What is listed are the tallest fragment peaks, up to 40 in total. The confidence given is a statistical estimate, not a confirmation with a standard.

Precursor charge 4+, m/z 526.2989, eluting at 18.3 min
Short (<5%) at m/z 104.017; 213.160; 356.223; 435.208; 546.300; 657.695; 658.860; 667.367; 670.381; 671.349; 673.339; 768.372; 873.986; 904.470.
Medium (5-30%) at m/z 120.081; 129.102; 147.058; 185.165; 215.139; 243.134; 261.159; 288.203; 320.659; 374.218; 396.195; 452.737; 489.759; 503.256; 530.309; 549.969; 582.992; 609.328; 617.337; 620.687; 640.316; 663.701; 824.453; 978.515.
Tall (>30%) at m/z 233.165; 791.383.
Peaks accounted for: 374.218: y_4, 503.256: y_5 +E, 640.316: y_6 +H, 320.659: y_6(2+), 768.372: y_7 +Q, 978.515: y_9 +PL, 489.759: y_9(2+), 546.300: y_10(2+) +I, 667.367: y_12(2+) +NK, 824.453: y_15(2+) +ADK, 549.969: y_15(3+), 873.986: y_16(2+) +V, 582.992: y_16(3+), 620.687: y_17(3+) +I, 663.701: y_18(3+) +E, 243.134: b_2 +LE, 356.223: b_3 +I, 658.860: y_12-17(2+), 215.139: a_2, 185.165: IV-28 internal, 213.160: IV internal
Rank 1: LEIVADKNKIPLQHEAAGR
Certainty: 99%
Other contenders: -
Chemical formula: C92H156N28O28
Calculated monoisotopic mass: 2101.1644 Da
Mass error: +1.0 ppm
Matched intensity: 45%
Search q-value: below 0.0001
Source protein: Peptidase M42 family protein (Amuc_0537, B2UP05)
Protein positions: 277-295
Protein's organism: Akkermansia muciniphila
Order not shown by the fragments: A5-K7, N8-K9, P11-L12, A16-R19

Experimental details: The sample analysed here came from Akkermansia muciniphila ATCC BAA-835. Experimental condition: strain: MucT (ATCC BAA-835); material: cells; medium: basal medium; treatment: vehicle control; time: 21 h. Enzyme used for proteolysis: trypsin. Instrument and fragmentation method: Orbitrap Exploris 480, HCD.